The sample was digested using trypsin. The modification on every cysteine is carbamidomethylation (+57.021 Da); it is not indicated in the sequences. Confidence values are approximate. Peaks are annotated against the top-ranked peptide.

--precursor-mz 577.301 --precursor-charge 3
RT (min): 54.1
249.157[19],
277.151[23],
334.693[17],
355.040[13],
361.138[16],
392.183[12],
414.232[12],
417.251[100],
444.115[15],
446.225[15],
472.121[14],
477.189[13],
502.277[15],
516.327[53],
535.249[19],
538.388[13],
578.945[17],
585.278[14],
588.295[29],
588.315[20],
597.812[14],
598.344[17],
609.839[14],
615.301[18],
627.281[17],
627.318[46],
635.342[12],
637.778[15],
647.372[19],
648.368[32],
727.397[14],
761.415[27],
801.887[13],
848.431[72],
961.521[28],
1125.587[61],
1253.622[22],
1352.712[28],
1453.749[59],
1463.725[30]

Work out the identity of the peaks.
m/z 417.251: y4+
m/z 516.327: y5+ +V
m/z 647.372: y6+ +M
m/z 761.415: y7+ +N
m/z 848.431: y8+ +S
m/z 961.521: y9+ +L
m/z 1253.622: y11+ +EY
m/z 627.318: y11++
m/z 1352.712: y12+ +V
m/z 1453.749: y13+ +T
m/z 277.151: b2+ +LY
m/z 588.295: b5-H2O+
m/z 249.157: a2+
m/z 392.183: internal VEY

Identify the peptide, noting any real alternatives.
1. LYTVEYLSNMVGGRK, secure, 99%

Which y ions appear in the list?
y4, y5, y6, y7, y8, y9, y11, y12 and y13.

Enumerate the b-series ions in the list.
b2.

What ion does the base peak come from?
The identity of the m/z 417.251 peak is y4+: the last 4 residues (GGRK), charge 1+.